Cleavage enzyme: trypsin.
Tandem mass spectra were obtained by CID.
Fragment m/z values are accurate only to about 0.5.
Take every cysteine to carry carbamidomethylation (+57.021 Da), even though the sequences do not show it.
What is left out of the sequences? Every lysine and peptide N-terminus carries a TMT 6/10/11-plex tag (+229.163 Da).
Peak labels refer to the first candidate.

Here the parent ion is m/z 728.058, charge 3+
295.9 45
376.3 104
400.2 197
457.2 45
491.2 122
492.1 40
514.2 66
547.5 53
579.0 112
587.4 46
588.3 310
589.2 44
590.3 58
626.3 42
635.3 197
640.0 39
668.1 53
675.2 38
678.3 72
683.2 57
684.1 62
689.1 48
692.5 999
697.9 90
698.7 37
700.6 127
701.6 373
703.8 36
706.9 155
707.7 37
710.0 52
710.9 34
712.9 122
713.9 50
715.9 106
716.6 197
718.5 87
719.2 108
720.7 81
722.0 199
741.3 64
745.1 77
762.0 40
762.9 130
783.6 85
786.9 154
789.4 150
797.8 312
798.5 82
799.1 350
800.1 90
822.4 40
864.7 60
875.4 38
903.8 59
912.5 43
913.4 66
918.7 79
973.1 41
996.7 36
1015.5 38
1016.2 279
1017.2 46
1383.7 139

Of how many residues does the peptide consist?
A total of 15 residues.

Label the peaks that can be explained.
376.3  y1 +K
491.2  y2 +D
588.3  y3 +P
799.1  y5 +PN
400.2  y5(2+)
913.4  y6 +N
912.5  b6
579.0  b8(2+) +DE
635.3  b9(2+) +L
1383.7  b10 +N
692.5  b10(2+)
797.8  b12(2+) +PN
789.4  b12-NH3(2+) or b12-H2O(2+)
492.1  y2+i
589.2  y3+i
800.1  y5+i

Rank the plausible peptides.
LMHLTSDELNPNPDK
How sure: very strong

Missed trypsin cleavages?
No, none.

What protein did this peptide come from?
NudC domain-containing protein 1 (Nudcd1, Q6PIP5), residues 382 to 396.

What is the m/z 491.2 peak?
The annotation at m/z 491.2 is y2, which stands for the last 2 residues (DK), charge 1+.

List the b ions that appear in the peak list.
b6, b8, b9, b10 and b12.